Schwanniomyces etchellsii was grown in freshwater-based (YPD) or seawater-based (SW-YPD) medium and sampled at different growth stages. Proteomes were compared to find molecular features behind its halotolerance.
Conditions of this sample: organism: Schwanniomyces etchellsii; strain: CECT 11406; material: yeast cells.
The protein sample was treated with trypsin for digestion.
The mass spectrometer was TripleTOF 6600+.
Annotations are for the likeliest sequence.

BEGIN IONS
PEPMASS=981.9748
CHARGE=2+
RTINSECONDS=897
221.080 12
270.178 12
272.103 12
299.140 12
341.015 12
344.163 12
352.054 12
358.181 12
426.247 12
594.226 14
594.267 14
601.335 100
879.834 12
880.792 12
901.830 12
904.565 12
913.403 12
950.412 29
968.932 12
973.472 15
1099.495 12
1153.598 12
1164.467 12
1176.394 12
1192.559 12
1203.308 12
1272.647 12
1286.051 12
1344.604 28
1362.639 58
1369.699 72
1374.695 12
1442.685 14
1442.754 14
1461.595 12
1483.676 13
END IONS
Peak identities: b4-H2O = 299.140, y6 = 601.335, precursor-NH3^2 = 973.472, b11 = 1164.467, y12 = 1272.647, b13-H2O = 1344.604, b13 = 1362.639, y13 = 1369.699
Best hit: AGTSYNPEESQVVPVNSGK
Assignment confidence: 60%
Alternatives: -
Precursor neutral mass: 1961.935 Da